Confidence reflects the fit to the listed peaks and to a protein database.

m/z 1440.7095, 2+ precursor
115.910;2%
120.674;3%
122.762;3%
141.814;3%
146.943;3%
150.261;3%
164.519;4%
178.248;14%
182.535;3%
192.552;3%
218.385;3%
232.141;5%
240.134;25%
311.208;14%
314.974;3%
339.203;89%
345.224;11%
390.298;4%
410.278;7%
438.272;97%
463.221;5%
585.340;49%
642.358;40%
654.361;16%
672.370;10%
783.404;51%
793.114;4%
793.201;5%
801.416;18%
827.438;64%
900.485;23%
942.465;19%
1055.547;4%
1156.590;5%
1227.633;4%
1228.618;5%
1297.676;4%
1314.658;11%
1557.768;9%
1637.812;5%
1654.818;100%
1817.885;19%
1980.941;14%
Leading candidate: [Delta:H(2)C(2)]-GGVVVFSEVYYPGWSATIDGQPAELGR [0.90]
Modified residues: an acetaldehyde adduct on the N-terminus
Theoretical neutral mass: 2879.4130 Da
Mass error: -3.0 ppm
Explained intensity: 91%
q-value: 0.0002
Precursor neutral mass: 2879.404 Da
Stretches of unproven order: G1-V3, G13-W14, G20-Q21, P22-E24, G26-R27
Interpreted peaks:
115.910;2% "unknown"
120.674;3% "unknown"
122.762;3% "unknown"
141.814;3% "unknown"
146.943;3% "unknown"
150.261;3% "unknown"
164.519;4% "unknown"
178.248;14% "unknown"
182.535;3% "unknown"
192.552;3% "unknown"
218.385;3% "unknown"
232.141;5% "y2"
240.134;25% "b3"
311.208;14% "a4"
314.974;3% "unknown"
339.203;89% "b4"
345.224;11% "y3"
390.298;4% "unknown"
410.278;7% "a5"
438.272;97% "b5"
463.221;5% "internal-VFSE"
585.340;49% "b6"
642.358;40% "y6"
654.361;16% "b7-18"
672.370;10% "b7"
783.404;51% "b8-18"
793.114;4% "unknown"
793.201;5% "unknown"
801.416;18% "b8"
827.438;64% "y8"
900.485;23% "b9"
942.465;19% "y9"
1055.547;4% "y10"
1156.590;5% "y11"
1227.633;4% "y12"
1228.618;5% "unknown"
1297.676;4% "unknown"
1314.658;11% "y13"
1557.768;9% "y15"
1637.812;5% "unknown"
1654.818;100% "y16"
1817.885;19% "y17"
1980.941;14% "y18"

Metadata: Species: Prevotella intermedia ATCC 25611 = DSM 20706. Enzyme used for proteolysis: trypsin. Tandem mass spectra were obtained on Orbitrap Fusion Lumos.